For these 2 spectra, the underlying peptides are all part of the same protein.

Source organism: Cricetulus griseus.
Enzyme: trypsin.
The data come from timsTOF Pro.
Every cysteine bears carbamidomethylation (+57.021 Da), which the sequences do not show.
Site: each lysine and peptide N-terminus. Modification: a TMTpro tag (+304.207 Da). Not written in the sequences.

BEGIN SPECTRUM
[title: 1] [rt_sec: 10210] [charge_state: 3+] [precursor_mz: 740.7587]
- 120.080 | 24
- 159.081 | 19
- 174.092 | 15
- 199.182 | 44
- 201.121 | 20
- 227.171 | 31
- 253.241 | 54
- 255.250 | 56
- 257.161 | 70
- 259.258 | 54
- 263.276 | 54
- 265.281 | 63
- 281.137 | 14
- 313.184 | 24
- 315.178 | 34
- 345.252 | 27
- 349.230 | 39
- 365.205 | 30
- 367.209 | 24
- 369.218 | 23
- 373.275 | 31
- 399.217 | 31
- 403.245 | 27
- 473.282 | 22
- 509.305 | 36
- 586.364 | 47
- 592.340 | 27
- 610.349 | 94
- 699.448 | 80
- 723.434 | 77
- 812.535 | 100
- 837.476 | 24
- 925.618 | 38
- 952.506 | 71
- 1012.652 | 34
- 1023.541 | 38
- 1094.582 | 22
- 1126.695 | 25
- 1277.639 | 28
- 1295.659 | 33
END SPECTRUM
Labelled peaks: {"812.535": "y7", "610.349": "b3", "699.448": "y6", "723.434": "b4", "952.506": "b6", "257.161": "y2-NH3", "586.364": "y5", "1023.541": "b7", "925.618": "y8", "509.305": "b2", "1012.652": "y9", "1295.659": "b10", "1277.639": "b10-H2O", "592.340": "b3-H2O", "1126.695": "y10", "837.476": "b5", "120.080": "immonium F", "313.184": "IAQ internal", "1094.582": "b8", "473.282": "y4", "201.121": "SL internal"}
Assignment: GFTLNDAANSLLIIAQVR
Match probability: 99%

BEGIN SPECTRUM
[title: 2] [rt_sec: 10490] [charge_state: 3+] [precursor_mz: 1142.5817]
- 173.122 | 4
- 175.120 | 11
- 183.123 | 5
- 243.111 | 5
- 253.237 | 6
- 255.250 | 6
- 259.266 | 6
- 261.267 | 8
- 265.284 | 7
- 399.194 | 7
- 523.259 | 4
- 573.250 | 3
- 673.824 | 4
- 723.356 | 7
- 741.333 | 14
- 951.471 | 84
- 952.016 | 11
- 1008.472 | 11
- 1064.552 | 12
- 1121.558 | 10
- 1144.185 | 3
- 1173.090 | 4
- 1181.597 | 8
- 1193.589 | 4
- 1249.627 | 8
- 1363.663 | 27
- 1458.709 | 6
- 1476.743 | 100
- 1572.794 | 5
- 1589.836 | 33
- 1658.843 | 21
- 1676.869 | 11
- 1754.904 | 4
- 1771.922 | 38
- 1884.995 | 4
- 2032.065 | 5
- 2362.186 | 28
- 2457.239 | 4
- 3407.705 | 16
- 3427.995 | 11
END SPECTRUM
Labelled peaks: {"1476.743": "b11", "951.471": "y8", "1771.922": "b14-H2O", "1589.836": "b12", "2362.186": "b19", "1363.663": "b10", "1658.843": "b13-H2O", "741.333": "y6", "1064.552": "y9", "1676.869": "b13", "1008.472": "b7", "175.120": "y1", "1121.558": "b8", "1249.627": "b9", "723.356": "b4", "1458.709": "b11-H2O", "1572.794": "b12-NH3", "243.111": "QN internal", "2032.065": "b16", "523.259": "y4", "1193.589": "y10", "2457.239": "b20-H2O", "1884.995": "b15-H2O"}
Assignment: SEAMNGNLQNILSLLESNELPLSMNSFR
Match probability: 99%

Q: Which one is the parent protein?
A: Leucine-rich PPR motif-containing protein, mitochondrial (Lrpprc, G3GV47).

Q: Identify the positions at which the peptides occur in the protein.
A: SEAMNGNLQNILSLLESNELPLSMNSFR (513-540), GFTLNDAANSLLIIAQVR (1098-1115).

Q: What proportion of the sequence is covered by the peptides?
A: 46 of 1392 residues covered (3%).